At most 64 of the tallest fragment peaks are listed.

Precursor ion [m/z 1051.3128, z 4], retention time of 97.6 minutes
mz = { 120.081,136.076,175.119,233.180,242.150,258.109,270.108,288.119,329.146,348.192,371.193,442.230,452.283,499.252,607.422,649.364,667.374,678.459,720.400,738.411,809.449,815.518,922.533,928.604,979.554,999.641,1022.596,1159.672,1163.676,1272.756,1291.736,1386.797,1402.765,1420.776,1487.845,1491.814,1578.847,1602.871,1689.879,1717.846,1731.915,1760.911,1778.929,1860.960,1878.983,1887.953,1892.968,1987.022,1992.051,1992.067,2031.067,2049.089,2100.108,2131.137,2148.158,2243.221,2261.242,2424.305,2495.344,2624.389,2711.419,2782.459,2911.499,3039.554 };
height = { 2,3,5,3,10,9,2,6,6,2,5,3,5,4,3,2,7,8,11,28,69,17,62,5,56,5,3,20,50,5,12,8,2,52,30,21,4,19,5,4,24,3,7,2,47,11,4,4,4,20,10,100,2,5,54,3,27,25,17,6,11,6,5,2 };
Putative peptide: [TMTpro]-FQSAAIGALQEASEAYLVGLFEDTNLC[Carbamidomethyl]AIHAK[TMTpro]R
Assignment confidence: near certain
Modified residues: a TMTpro tag on the N-terminus, carbamidomethylation on C27 and a TMTpro tag on K32 | Elemental formula: C175[13C]14H299N45[15N]4O56S | Monoisotopic mass: 4201.2127 Da | Mass error: +2.2 ppm | Bonds covered: 30 of 32 | Order taken from the database: Q2-S3, A8-L9
Interpreted peaks: 175.119 [y1], 607.422 [y2], 678.459 [y3], 815.518 [y4], 928.604 [y5], 999.641 [y6], 1159.672 [y7], 1272.756 [y8], 1386.797 [y9], 1487.845 [y10], 1602.871 [y11], 1731.915 [y12], 1878.983 [y13], 1992.067 [y14], 2049.089 [y15], 2148.158 [y16], 2261.242 [y17], 2424.305 [y18], 2495.344 [y19], 2624.389 [y20], 2711.419 [y21], 2782.459 [y22], 2911.499 [y23], 3039.554 [y24], 452.283 [b1], 667.374 [b3], 738.411 [b4], 809.449 [b5], 922.533 [b6], 979.554 [b7], 1163.676 [b9], 1291.736 [b10], 1420.776 [b11], 1491.814 [b12], 1578.847 [b13], 1778.929 [b15], 1860.960 [y13-H2O], 2031.067 [y15-H2O], 2131.137 [y16-NH3], 2243.221 [y17-H2O], 649.364 [b3-H2O], 720.400 [b4-H2O], 1402.765 [b11-H2O], 1689.879 [b14-H2O], 1760.911 [b15-H2O], 242.150 [internal-LQ], 258.109 [internal-QE], 270.108 [internal-EAS-H2O], 288.119 [internal-EAS], 329.146 [internal-QEA], 348.192 [internal-AYL], 371.193 [internal-LQE], 442.230 [internal-ALQE], 120.081 [immonium F], 136.076 [immonium Y]

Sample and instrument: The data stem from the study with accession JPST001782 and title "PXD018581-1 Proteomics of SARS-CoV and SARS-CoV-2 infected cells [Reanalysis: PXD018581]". Experimental condition: organism: Homo sapiens; strain: H1299; material: cells. enzyme=trypsin. Acquisition was done on Q Exactive HF-X.